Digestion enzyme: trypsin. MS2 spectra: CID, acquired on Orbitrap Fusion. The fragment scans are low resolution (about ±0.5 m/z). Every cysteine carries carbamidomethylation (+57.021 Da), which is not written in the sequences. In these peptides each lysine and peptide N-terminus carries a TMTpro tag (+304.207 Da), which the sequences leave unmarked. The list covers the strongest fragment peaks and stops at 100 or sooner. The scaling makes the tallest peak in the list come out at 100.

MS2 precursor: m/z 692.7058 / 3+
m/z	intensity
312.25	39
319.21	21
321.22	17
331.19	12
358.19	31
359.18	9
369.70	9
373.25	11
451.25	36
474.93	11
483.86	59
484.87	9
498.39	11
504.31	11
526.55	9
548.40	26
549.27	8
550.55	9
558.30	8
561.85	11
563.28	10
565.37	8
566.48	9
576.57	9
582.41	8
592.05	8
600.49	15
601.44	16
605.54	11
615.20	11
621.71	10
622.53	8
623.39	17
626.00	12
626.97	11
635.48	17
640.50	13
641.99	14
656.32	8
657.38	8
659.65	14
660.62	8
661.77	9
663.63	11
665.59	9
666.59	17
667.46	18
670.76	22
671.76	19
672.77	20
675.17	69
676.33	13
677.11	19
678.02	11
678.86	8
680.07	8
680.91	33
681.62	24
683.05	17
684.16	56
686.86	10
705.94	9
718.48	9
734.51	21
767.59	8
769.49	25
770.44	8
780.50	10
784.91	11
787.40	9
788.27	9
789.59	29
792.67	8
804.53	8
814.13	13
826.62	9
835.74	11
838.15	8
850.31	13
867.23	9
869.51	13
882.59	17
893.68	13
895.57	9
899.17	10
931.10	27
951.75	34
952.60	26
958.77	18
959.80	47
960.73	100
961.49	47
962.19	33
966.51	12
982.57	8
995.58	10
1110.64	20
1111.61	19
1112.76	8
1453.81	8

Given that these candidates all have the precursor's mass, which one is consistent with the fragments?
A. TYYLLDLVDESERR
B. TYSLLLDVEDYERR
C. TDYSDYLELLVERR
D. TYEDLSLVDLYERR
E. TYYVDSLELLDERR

B, which is TYSLLLDVEDYERR. Ion matches (b and y): 6 for A, 15 for B, 5 for C, 6 for D and 6 for E.

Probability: 99%
Fragment assignments: 312.25 y4(2+), 331.19 y2, 483.86 y7(2+), 605.54 b8(2+), 623.39 y4, 656.32 b3, 686.86 p-H2O(3+), 769.49 b4, 770.44 b4 13C, 867.23 y6, 882.59 b5, 951.75 b13(2+), 966.51 y7, 995.58 b6, 1110.64 b7, 1453.81 b10